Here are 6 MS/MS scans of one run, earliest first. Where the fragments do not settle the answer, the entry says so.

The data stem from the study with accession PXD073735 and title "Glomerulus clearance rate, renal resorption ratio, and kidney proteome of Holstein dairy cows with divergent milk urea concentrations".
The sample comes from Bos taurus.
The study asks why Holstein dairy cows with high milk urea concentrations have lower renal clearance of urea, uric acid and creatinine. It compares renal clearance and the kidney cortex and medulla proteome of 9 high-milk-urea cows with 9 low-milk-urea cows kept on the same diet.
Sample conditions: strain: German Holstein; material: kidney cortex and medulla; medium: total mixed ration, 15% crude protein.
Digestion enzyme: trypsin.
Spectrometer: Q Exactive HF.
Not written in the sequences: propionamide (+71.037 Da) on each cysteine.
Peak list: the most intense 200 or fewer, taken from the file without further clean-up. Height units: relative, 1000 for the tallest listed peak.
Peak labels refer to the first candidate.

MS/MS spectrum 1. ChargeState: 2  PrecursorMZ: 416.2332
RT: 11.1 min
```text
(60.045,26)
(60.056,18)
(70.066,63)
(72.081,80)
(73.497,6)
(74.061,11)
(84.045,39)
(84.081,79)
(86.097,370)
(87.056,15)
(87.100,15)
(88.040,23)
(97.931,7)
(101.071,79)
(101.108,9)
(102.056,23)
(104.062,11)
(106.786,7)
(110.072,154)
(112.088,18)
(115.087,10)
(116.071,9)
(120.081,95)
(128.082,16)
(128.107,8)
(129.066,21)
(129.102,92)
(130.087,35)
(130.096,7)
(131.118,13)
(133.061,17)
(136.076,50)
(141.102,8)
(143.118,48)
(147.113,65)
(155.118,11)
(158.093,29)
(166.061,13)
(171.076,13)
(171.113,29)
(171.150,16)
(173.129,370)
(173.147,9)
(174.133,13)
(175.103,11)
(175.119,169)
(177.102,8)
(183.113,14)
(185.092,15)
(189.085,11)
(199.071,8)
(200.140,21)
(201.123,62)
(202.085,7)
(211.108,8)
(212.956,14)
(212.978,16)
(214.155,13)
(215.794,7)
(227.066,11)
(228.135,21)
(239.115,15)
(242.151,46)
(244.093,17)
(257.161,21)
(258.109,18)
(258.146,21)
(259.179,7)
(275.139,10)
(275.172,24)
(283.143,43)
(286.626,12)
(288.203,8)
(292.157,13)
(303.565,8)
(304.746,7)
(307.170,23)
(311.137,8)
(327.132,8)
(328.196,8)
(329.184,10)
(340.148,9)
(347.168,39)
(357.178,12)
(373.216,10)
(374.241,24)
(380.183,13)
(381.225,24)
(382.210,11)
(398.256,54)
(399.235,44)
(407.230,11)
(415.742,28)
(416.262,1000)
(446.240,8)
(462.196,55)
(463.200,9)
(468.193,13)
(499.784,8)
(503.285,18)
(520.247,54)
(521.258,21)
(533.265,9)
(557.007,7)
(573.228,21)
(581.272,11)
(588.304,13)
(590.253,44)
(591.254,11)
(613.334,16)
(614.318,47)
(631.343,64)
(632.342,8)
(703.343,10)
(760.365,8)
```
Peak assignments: 147.113 = y1, 275.172 = y2, 374.241 = y3, 503.285 = y4, 631.343 = y5, 201.123 = b2, 329.184 = b3, 129.102 = y1-H2O, 130.087 = y1-NH3, 257.161 = y2-H2O, 258.146 = y2-NH3, 613.334 = y5-H2O, 614.318 = y5-NH3, 307.170 = y5-H2O++, 183.113 = b2-H2O, 60.045 = a1, 173.129 = a2, 407.230 = prec-H2O++, 357.178 = int(QEV), 72.081 = immonium V, 84.045 = immonium E-H2O, 84.081 = immonium K-NH3, 86.097 = immonium L/I, 101.071 = immonium Q, 101.108 = immonium K, 102.056 = immonium E, 87.100 = immonium L/I isotope, 174.133 = a2 isotope, 632.342 = y5 isotope
Peptide matches: {"SIQEVQK": "85%", "other": "15%"}
Elemental formula: C35H62N10O13; Error: +2.5 ppm; Share of listed intensity explained: 37%; Bond coverage: 5 of 6
Probably mixed in: AGLQDGDR, 2+, precursor 416.20. Ions: 129.066 = b2, 175.119 = y1, 242.151 = b3, 347.168 = y3, 462.196 = y4, 590.253 = y5, 703.343 = y6, 760.365 = y7

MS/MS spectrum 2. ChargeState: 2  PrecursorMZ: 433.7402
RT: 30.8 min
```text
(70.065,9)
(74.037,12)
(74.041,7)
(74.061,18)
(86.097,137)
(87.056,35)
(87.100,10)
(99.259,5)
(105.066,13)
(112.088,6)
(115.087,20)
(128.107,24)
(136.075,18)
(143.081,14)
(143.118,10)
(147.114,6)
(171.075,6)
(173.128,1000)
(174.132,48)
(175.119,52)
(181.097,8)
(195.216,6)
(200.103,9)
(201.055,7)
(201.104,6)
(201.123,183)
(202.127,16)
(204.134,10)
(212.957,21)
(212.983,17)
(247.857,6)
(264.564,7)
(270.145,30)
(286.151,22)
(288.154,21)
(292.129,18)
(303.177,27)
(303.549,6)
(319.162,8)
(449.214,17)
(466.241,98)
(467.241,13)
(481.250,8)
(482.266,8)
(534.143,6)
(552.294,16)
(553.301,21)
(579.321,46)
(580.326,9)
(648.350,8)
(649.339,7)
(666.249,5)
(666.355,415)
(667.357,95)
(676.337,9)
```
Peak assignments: 175.119 = y1, 303.177 = y2, 466.241 = y3, 579.321 = y4, 666.355 = y5, 201.123 = b2, 288.154 = b3, 286.151 = y2-NH3, 449.214 = y3-NH3, 648.350 = y5-H2O, 270.145 = b3-H2O, 173.128 = a2, 292.129 = int(YQ), 86.097 = immonium L/I, 112.088 = immonium R-NH3, 136.075 = immonium Y, 87.100 = immonium L/I isotope, 174.132 = a2 isotope, 202.127 = b2 isotope, 467.241 = y3 isotope, 580.326 = y4 isotope, 667.357 = y5 isotope
Peptide matches: {"SISLYQR": "85%", "other": "15%"}
Elemental formula: C38H63N11O12; Error: +0.1 ppm; Share of listed intensity explained: 86%; Bond coverage: 5 of 6; Organism: Bos taurus

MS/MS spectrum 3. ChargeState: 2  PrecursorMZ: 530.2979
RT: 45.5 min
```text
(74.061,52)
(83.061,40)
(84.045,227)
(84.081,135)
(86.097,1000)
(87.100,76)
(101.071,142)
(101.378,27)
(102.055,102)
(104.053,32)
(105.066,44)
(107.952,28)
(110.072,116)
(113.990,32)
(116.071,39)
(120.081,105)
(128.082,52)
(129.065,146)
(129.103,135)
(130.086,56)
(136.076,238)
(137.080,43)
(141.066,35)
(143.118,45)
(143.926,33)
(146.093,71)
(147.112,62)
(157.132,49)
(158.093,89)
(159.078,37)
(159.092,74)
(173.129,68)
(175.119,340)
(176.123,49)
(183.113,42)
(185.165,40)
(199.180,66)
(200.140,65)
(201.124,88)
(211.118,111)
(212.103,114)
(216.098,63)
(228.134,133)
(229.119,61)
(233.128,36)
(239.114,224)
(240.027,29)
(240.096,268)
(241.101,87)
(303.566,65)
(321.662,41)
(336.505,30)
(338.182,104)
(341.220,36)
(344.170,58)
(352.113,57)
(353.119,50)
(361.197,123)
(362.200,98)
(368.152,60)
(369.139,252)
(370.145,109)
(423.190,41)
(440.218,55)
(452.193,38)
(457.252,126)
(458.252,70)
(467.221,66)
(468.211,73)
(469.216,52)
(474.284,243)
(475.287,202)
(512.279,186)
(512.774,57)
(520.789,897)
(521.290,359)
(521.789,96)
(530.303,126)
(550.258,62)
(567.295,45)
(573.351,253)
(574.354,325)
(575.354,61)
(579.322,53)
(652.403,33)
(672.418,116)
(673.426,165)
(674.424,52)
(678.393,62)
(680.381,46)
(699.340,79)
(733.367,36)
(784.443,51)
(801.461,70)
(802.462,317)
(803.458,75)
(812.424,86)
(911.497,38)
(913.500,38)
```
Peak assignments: none
Peptide matches: no confident match

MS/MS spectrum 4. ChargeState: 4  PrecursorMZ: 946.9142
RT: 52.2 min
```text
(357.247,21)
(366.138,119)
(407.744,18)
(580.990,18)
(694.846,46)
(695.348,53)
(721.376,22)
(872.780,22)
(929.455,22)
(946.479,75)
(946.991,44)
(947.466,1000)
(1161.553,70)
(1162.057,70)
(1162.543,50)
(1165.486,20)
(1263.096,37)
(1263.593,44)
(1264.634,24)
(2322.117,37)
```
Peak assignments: none
Peptide matches: not identified

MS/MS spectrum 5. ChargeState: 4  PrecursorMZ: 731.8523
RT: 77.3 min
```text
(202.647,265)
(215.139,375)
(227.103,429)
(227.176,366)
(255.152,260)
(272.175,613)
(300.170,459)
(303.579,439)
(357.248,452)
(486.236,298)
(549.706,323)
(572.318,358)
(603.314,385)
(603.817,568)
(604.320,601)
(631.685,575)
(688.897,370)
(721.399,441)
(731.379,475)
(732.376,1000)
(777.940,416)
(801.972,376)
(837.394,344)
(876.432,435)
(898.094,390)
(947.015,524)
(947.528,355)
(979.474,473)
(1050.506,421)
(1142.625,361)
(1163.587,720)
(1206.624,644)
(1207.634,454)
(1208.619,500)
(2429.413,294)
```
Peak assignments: none
Peptide matches: no peptide assigned

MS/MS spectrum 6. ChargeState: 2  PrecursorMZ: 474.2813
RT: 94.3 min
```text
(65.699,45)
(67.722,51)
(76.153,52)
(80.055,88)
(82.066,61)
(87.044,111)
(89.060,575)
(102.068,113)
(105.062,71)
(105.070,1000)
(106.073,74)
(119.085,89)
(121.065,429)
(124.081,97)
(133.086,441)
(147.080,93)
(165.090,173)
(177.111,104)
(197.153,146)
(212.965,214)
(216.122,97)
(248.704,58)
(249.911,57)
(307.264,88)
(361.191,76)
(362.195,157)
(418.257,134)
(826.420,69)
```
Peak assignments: none
Peptide matches: unknown